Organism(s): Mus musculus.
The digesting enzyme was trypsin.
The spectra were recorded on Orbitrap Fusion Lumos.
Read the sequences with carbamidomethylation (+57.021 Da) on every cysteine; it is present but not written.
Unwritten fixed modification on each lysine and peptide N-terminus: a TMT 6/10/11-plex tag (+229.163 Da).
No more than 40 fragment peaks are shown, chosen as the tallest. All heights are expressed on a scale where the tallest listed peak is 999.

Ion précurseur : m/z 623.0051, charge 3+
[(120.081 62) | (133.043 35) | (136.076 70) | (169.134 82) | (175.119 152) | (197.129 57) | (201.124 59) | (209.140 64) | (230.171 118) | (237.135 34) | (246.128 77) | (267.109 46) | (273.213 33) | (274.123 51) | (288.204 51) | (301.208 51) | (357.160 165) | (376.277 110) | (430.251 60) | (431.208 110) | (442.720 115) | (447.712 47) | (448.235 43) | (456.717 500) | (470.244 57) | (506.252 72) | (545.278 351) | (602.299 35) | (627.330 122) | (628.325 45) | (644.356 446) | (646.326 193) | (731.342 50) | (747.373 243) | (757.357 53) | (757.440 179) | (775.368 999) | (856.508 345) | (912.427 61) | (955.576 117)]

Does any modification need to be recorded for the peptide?
The answer is no.

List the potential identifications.
AEDTEHVVIPVCLR [0.99]

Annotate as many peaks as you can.
imm. C(cam) 133.04, PV-CO internal 169.13, y1 175.12, PV internal 197.13, HV-CO internal 209.14, whole tag 230.17, HV internal 237.14, CL-CO internal 246.13, EH internal 267.11, a1 273.21, CL internal 274.12, y2 288.20, b1 301.21, PVC internal 357.16, b2 430.25, y3-NH3 431.21, b6-H2O^2 447.71, y3 448.24, b6^2 456.72, IPVC internal 470.24, b7^2 506.25, b3 545.28, y5-NH3 627.33, y5 644.36, b4 646.33, a5 747.37, b5-H2O 757.36, y6 757.44, b5 775.37, y7 856.51, b6 912.43, y8 955.58

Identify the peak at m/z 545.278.
The peak at m/z 545.278 is assigned to b3, which represents the first 3 residues (AED), charge 1+.